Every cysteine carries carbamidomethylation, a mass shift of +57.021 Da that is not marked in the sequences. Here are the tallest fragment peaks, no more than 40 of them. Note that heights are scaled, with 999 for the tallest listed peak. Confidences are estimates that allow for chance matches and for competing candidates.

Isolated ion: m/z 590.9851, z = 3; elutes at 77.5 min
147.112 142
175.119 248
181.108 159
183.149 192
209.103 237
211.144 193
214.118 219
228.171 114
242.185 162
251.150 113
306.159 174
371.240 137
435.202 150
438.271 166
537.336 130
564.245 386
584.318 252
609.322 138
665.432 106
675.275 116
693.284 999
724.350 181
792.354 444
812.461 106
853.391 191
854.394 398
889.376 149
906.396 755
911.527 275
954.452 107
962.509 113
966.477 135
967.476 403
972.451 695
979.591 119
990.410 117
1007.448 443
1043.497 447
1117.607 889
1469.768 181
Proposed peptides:
- VKPLLNVTNVEEEMR, probability 0.99
PTMs: none | Elemental formula: C76H131N21O25S | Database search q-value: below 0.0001 | Protein: Myosin motor domain-containing protein (g.42334, A0A1B6FBJ2) | Residues: 124-138 | Residues whose order the peaks leave open: V1-K2, P3-N6
Annotated peaks: 175.119 is y1; 211.144 is b2-17; 228.171 is b2; 306.159 is y2; 435.202 is y3; 438.271 is PLLN internal; 537.336 is PLLNV internal; 564.245 is y4; 665.432 is b6; 675.275 is y5-18; 693.284 is y5; 792.354 is y6; 889.376 is y7-17; 906.396 is y7; 979.591 is b9; 990.410 is y8-17; 1007.448 is y8
Likely also present: GGVLEDSFLDK/2 at m/z 590.30, with 147.112 is y1; 214.118 is b3; 609.322 is y5; 724.350 is y6; 853.391 is y7; 966.477 is y8

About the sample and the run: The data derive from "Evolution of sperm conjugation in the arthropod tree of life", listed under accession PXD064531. Sample conditions: organism: Cuerna striata; material: spermatostyles (pooled from several males); extract: SDS-PAGE gel slice, in-gel tryptic digest; fraction: gel slice 2. The sample was digested using trypsin. MS used: Orbitrap Fusion Lumos.